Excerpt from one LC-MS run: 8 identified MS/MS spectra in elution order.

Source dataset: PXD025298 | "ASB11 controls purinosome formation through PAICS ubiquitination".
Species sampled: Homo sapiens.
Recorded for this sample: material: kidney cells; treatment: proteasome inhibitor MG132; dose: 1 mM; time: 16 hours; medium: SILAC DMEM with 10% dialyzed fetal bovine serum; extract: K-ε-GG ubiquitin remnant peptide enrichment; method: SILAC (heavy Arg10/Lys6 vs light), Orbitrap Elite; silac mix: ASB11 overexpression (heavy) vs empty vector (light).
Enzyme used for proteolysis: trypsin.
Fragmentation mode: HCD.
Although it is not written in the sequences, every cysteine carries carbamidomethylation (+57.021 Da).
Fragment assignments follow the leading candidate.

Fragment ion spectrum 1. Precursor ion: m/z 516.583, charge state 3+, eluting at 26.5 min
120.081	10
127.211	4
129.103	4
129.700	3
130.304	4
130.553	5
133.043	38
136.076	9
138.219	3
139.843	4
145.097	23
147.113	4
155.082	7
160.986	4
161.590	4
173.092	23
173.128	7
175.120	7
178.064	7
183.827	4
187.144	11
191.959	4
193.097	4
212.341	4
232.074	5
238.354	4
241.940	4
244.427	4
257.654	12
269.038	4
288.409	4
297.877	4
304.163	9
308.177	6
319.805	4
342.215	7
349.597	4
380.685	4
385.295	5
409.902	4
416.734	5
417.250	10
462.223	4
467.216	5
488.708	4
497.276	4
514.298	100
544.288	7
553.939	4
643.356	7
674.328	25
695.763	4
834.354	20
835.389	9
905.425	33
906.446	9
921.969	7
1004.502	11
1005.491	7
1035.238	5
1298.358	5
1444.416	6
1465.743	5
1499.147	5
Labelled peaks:
m/z 175.120: y1 +R
m/z 304.163: y2 +E
m/z 417.250: y3 +L
m/z 514.298: y4 +P
m/z 257.654: y4 2+
m/z 674.328: y5 +C
m/z 834.354: y6 +C
m/z 905.425: y7 +A
m/z 1004.502: y8 +V
m/z 173.092: b2 +AT
m/z 544.288: b4 +EK[+114.0429]
m/z 643.356: b5 +V
m/z 497.276: y4-NH3
m/z 155.082: b2-H2O
m/z 145.097: a2
m/z 232.074: internal AC
m/z 342.215: internal K[+114.0429]V
m/z 133.043: imm(C(cam))
m/z 1005.491: y8 iso1
Best hit: ATEK[+114.0429]VACCPLER, almost certain, 99%
Chemical formula: C62H106N20O22S2

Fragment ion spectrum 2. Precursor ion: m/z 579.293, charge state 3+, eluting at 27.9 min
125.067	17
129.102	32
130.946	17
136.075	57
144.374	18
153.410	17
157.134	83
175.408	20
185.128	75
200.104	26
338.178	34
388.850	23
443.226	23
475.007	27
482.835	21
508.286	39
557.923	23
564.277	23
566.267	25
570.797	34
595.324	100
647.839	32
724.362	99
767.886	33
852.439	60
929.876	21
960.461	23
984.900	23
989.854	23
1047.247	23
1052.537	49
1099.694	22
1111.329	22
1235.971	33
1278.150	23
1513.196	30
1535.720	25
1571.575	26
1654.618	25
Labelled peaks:
m/z 338.178: y2 +YR
m/z 508.286: y4 +GL
m/z 595.324: y5 +S
m/z 724.362: y6 +E
m/z 852.439: y7 +Q
m/z 1052.537: y9 +AE
m/z 647.839: y10 2+ +K[+114.0429]
m/z 185.128: b2 +IA
m/z 767.886: y12-NH3 2+
m/z 157.134: a2
m/z 200.104: internal AQ
m/z 443.226: internal EK[+114.0429]A
m/z 136.075: imm(Y)
Best hit: IAQEK[+114.0429]AEQESGLYR, almost certain, 99%
Chemical formula: C73H118N22O27

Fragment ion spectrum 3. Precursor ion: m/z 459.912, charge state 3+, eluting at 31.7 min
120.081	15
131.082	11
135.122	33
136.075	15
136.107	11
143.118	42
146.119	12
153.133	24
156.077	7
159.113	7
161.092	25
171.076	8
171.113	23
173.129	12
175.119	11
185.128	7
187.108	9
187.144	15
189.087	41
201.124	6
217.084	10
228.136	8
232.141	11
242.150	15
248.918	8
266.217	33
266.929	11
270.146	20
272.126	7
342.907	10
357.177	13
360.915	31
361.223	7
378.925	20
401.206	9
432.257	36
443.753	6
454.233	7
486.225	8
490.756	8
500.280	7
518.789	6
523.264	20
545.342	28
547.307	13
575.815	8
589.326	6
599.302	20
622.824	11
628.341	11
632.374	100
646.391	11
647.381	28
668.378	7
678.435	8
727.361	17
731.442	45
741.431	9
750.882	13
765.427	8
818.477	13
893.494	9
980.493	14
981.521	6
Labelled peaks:
m/z 175.119: y1 +R
m/z 523.264: y4 +ANY
m/z 765.427: y5 +K[+114.0429]
m/z 893.494: y7 +GA
m/z 980.493: y8 +S
m/z 490.756: y8 2+
m/z 547.307: y9 2+ +L
m/z 575.815: y10 2+ +G
m/z 632.374: y11 2+ +L
m/z 228.136: b3 +GGL
m/z 454.233: p-NH3 3+
m/z 136.075: imm(Y)
Best hit: GGLGLSGAK[+114.0429]ANYR, highly likely, 90%
Chemical formula: C58H96N20O19

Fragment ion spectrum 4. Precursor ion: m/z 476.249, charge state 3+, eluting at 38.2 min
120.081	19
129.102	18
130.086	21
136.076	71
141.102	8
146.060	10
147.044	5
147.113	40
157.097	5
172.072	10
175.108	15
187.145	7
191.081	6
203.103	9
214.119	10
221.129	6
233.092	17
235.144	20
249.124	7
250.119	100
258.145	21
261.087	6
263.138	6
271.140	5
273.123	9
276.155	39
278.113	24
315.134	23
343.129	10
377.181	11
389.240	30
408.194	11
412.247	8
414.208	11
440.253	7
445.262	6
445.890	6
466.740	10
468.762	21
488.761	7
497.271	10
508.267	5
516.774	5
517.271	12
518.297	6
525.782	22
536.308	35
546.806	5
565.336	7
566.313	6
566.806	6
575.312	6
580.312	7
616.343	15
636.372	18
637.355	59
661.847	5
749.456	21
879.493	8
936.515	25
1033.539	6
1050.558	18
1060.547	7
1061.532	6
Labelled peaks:
m/z 147.113: y1 +K
m/z 276.155: y2 +E
m/z 389.240: y3 +L
m/z 536.308: y4 +F
m/z 637.355: y5 +T
m/z 879.493: y6 +K[+114.0429]
m/z 440.253: y6 2+
m/z 936.515: y7 +G
m/z 468.762: y7 2+
m/z 1050.558: y8 +N
m/z 525.782: y8 2+
m/z 575.312: y9 2+ +V
m/z 278.113: b2 +NY
m/z 377.181: b3 +V
m/z 129.102: y1-H2O
m/z 130.086: y1-NH3
m/z 258.145: y2-H2O
m/z 518.297: y4-H2O
m/z 1033.539: y8-NH3
m/z 516.774: y8-H2O 2+
m/z 517.271: y8-NH3 2+
m/z 566.313: y9-H2O 2+
m/z 566.806: y9-NH3 2+
m/z 261.087: b2-NH3
m/z 250.119: a2
m/z 172.072: internal NG
m/z 214.119: internal VN
m/z 221.129: internal TF-CO
m/z 235.144: internal YV-CO
m/z 249.124: internal TF
m/z 263.138: internal YV
m/z 271.140: internal VNG
m/z 414.208: internal NGK[+114.0429]
m/z 120.081: imm(F)
m/z 136.076: imm(Y)
Best hit: NYVNGK[+114.0429]TFLEK, almost certain, 99%
Chemical formula: C64H99N17O20

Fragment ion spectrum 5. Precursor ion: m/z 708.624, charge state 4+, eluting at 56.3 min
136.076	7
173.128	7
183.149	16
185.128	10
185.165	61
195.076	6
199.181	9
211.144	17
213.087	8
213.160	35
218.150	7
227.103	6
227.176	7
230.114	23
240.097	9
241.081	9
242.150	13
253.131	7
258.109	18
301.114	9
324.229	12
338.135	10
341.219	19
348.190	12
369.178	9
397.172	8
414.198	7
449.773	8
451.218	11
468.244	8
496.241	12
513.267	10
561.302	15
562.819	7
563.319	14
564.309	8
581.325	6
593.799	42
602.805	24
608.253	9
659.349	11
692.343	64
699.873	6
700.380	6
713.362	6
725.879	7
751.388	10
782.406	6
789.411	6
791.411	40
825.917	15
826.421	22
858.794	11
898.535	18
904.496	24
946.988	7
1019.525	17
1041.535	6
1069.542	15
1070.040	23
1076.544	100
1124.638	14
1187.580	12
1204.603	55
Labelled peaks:
m/z 218.150: y2 +AK
m/z 898.535: y10
m/z 449.773: y10 2+
m/z 1124.638: y12 +PE
m/z 562.819: y12 2+
m/z 782.406: y16 2+
m/z 825.917: y17 2+ +S
m/z 946.988: y18 2+ +K[+114.0429]
m/z 1069.542: y21 2+ +GST
m/z 713.362: y21 3+
m/z 858.794: y25 3+
m/z 258.109: b2 +QE
m/z 468.244: b4 +PL
m/z 581.325: b5 +L
m/z 240.097: b2-H2O
m/z 241.081: b2-NH3
m/z 338.135: b3-NH3
m/z 451.218: b4-NH3
m/z 563.319: b5-H2O
m/z 564.309: b5-NH3
m/z 230.114: a2
m/z 242.150: internal GLA
m/z 324.229: internal PLL
m/z 826.421: y17 2+ iso1
m/z 1070.040: y21 2+ iso1
Best hit: QEPLLIGSTK[+114.0429]SNMGHPEPASGLAALAK, highly likely, 90%
Chemical formula: C122H203N35O40S

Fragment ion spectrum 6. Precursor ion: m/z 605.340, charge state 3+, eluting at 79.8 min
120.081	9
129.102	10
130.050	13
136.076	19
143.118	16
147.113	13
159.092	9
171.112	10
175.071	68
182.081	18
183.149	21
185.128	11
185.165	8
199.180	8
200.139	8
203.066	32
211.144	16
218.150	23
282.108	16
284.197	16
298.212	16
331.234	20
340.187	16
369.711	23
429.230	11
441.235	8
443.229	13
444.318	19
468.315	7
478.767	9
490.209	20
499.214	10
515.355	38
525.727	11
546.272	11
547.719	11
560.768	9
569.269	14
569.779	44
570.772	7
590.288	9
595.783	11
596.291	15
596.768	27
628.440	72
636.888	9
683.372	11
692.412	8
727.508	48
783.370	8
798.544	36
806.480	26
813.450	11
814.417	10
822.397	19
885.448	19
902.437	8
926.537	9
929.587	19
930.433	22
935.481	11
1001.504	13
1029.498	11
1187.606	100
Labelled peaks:
m/z 147.113: y1 +K
m/z 218.150: y2 +A
m/z 331.234: y3 +L
m/z 444.318: y4 +L
m/z 515.355: y5 +A
m/z 628.440: y6 +L
m/z 727.508: y7 +V
m/z 798.544: y8 +A
m/z 929.587: y9 +M
m/z 636.888: y11 2+ +TK[+114.0429]
m/z 806.480: y14 2+ +PLE
m/z 203.066: b2 +DS
m/z 129.102: y1-H2O
m/z 200.139: y2-H2O
m/z 692.412: y12-H2O 2+
m/z 282.108: b3-H2O
m/z 175.071: a2
m/z 143.118: internal AV-CO
m/z 171.112: internal AV
m/z 183.149: internal PL-CO
m/z 185.128: internal LA
m/z 211.144: internal PL
m/z 284.197: internal AVL
m/z 298.212: internal LAL
m/z 340.187: internal PLE
m/z 441.235: internal PLET
m/z 546.272: internal TK[+114.0429]MA
m/z 683.372: internal PLETK[+114.0429]
m/z 814.417: internal PLETK[+114.0429]M
Best hit: DSPLETK[+114.0429]MAVLALLAK, almost certain, 99%
Chemical formula: C80H140N20O25S

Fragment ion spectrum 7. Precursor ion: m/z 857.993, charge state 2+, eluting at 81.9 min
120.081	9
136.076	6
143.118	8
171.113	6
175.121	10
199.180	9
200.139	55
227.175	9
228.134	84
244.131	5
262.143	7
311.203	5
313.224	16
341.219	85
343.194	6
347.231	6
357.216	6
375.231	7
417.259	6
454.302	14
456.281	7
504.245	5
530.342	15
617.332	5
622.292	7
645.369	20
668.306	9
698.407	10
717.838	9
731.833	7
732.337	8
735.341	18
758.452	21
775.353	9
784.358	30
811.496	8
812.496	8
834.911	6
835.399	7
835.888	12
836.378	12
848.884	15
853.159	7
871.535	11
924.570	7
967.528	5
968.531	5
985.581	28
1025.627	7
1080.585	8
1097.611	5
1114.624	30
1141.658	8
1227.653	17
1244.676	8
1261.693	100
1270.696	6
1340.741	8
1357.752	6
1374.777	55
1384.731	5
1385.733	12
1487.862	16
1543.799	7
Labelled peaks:
m/z 175.121: y1 +R
m/z 417.259: y2 +K[+114.0429]
m/z 530.342: y3 +L
m/z 645.369: y4 +D
m/z 758.452: y5 +I
m/z 871.535: y6 +L
m/z 985.581: y7 +N
m/z 1114.624: y8 +E
m/z 1261.693: y9 +F
m/z 1374.777: y10 +I
m/z 1487.862: y11 +L
m/z 228.134: b2 +NL
m/z 341.219: b3 +L
m/z 454.302: b4 +I
m/z 1244.676: y9-NH3
m/z 1357.752: y10-NH3
m/z 200.139: a2
m/z 313.224: a3
m/z 199.180: internal LL-CO
m/z 227.175: internal LL
m/z 504.245: internal IFEN
m/z 120.081: imm(F)
Best hit: NLLIFENLIDLK[+114.0429]R, almost certain, 99%
Chemical formula: C78H131N21O22

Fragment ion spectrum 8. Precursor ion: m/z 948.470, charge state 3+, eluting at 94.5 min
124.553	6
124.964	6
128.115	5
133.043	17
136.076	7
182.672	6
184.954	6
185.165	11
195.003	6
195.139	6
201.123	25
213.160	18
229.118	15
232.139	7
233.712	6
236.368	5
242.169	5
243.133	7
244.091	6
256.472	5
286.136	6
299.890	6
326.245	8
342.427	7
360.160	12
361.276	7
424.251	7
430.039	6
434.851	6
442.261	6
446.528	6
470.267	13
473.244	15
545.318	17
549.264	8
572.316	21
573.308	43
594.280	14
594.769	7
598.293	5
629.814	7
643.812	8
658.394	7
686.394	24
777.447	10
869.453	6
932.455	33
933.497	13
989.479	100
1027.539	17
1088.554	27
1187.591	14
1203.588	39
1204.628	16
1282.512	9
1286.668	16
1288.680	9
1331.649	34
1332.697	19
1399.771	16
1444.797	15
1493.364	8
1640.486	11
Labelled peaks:
m/z 232.139: y2 +GR
m/z 545.318: y5 +AEL
m/z 932.455: y9
m/z 989.479: y10 +G
m/z 1088.554: y11 +V
m/z 1203.588: y12 +D
m/z 1331.649: y13 +Q
m/z 229.118: b2 +DI
m/z 286.136: b3 +G
m/z 1027.539: b9
m/z 1187.591: b10 +C
m/z 594.280: b10 2+
m/z 643.812: b11 2+ +V
m/z 598.293: b5-NH3
m/z 869.453: b15-H2O 2+
m/z 201.123: a2
m/z 185.165: internal VL-CO
m/z 213.160: internal VL
m/z 243.133: internal EL
m/z 244.091: internal QD
m/z 326.245: internal VLL
m/z 470.267: internal LLQD
m/z 133.043: imm(C(cam))
Best hit: DIGSK[+114.0429]SDPLCVLLQDVGGGSWAELGR, highly likely, 90%
Chemical formula: C121H195N35O42S